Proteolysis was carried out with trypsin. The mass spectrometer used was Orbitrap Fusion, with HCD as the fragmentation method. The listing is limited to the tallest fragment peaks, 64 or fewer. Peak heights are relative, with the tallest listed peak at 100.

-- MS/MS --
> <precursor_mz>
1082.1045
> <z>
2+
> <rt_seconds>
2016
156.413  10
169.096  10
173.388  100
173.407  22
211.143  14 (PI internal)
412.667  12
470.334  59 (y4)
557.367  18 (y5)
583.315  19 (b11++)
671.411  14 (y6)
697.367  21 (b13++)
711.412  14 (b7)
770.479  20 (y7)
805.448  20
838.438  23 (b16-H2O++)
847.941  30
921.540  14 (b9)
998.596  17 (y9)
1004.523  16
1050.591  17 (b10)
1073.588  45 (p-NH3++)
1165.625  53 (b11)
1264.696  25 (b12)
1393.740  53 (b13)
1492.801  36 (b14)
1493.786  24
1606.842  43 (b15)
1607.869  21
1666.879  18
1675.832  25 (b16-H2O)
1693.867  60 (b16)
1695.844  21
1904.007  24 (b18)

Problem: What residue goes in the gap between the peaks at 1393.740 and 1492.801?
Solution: The difference is 99.061, which corresponds to valine (V), residue mass 99.068.

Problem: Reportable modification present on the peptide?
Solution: None.

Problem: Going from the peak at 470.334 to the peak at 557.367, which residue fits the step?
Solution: The residue matching the gap of 87.033 is serine (S), residue mass 87.032.

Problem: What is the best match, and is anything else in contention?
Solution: AVALAERPIEDVEVNSPLIK (almost certain, 99%)

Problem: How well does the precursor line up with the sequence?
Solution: Theoretical m/z 1082.1046; mass error -0.1 ppm.